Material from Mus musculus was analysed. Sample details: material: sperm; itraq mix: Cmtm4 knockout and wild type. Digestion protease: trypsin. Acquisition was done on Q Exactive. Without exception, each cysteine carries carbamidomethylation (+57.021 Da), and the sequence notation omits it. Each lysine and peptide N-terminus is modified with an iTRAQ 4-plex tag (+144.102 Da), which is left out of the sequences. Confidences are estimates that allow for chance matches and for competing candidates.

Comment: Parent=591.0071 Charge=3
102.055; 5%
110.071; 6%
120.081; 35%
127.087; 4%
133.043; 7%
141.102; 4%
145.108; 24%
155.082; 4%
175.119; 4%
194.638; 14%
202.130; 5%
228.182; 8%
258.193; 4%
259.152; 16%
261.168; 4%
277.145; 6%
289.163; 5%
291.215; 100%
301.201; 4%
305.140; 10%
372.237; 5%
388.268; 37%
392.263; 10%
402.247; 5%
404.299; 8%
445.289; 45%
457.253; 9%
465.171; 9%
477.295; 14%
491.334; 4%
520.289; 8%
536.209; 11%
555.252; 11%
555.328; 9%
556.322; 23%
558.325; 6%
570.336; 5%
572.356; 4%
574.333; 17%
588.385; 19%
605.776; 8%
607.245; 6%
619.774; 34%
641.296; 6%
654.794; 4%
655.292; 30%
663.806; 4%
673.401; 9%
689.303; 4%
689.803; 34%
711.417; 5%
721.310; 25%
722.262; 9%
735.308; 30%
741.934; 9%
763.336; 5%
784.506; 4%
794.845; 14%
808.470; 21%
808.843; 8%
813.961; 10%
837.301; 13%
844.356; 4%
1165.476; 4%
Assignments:
291.215	y1+
404.299	y2+
491.334	y3+
588.385	y4+
784.506	y6+
741.934	y12++
202.130	b1+
289.163	b2+
457.253	b4+
570.336	b5+
261.168	a2+
133.043	imm(C(cam))
145.108	cleaved tag
Shortlist:
#1 GSPAITCRPVPSIK (confident)
Molecular formula: C72[13C]6H135N21[15N]2O21S
Error: -4.0 ppm
Intensity explained: 25%
Cleavages seen: 9 of 13
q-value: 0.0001
Precursor neutral mass: 1769.999 Da
Residues the ladder does not order: P3-A4, T6-R8, P9-V10